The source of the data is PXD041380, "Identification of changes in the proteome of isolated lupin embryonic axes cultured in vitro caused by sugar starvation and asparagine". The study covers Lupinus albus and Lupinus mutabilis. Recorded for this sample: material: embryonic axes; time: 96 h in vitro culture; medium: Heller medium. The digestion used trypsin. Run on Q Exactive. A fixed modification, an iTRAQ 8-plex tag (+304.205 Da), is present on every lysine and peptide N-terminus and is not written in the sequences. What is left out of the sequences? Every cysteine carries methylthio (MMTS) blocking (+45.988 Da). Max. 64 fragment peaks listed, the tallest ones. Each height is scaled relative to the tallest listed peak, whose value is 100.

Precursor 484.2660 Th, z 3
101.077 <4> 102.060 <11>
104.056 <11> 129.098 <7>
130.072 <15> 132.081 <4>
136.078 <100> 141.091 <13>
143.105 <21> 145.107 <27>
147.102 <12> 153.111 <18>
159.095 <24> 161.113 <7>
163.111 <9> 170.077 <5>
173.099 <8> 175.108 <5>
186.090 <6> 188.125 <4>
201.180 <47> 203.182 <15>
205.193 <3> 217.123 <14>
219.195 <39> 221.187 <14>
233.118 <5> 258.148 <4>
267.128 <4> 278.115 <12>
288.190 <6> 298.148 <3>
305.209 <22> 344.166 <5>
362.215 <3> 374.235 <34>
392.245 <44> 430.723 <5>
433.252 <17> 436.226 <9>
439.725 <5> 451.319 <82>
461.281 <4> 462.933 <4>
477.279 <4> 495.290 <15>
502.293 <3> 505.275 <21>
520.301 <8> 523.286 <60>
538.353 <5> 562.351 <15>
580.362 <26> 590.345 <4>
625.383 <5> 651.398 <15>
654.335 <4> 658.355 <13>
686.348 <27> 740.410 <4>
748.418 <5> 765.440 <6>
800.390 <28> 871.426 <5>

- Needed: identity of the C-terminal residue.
  Lysine [K].

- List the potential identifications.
  SMYNAEK
Confidence in the match: 99%

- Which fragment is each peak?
  451.32 y1 +K
580.36 y2 +E
651.40 y3 +A
765.44 y4 +N
392.25 b1 +S
523.29 b2 +M
686.35 b3 +Y
800.39 b4 +N
871.43 b5 +A
562.35 y2-H2O
748.42 y4-NH3
505.28 b2-H2O
495.29 a2
658.36 a3
278.12 int. YN
136.08 immonium Y

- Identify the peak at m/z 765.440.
  m/z 765.440 = y4; the last 4 residues (NAEK), charge 1+.

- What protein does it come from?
  Putative ribosomal protein S8 (Lalb_Chr20g0118361, A0A6A4NXH0, Lupinus albus), residues 13 to 19 (not unique: other genes encoding it, 6).

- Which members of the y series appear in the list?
  y1, y2, y3 and y4.

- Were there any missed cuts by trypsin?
  None.